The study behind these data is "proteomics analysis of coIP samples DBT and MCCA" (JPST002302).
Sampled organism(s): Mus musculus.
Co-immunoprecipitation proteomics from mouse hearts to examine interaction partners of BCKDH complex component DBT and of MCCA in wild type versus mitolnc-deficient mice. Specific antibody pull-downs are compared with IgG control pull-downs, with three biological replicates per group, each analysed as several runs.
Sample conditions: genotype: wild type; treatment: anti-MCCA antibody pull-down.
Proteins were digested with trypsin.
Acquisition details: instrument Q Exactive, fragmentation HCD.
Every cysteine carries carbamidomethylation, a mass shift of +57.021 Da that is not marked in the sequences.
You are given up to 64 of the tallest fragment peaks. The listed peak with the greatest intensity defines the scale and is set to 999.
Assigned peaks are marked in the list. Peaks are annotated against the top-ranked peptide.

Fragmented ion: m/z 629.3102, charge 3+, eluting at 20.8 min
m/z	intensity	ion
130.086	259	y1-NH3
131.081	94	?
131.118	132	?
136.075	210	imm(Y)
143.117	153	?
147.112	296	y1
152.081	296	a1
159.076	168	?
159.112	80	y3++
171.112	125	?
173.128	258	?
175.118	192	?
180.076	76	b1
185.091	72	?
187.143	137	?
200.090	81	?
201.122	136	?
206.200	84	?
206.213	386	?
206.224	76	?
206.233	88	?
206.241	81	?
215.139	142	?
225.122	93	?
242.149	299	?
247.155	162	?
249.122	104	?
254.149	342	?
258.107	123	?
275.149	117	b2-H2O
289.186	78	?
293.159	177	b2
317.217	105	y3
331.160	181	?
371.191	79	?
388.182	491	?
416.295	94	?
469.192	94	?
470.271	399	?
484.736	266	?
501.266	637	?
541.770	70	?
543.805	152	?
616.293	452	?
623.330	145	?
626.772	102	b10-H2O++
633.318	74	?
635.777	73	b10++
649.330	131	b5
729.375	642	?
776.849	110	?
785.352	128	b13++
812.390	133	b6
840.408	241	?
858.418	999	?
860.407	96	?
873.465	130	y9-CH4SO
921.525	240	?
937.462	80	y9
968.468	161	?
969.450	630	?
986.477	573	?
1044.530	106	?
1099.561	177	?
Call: [Acetyl]-HLNLEYHSSM[Oxidation]IADAVK
Confidence: likely
Precursor neutral mass: 1884.909 Da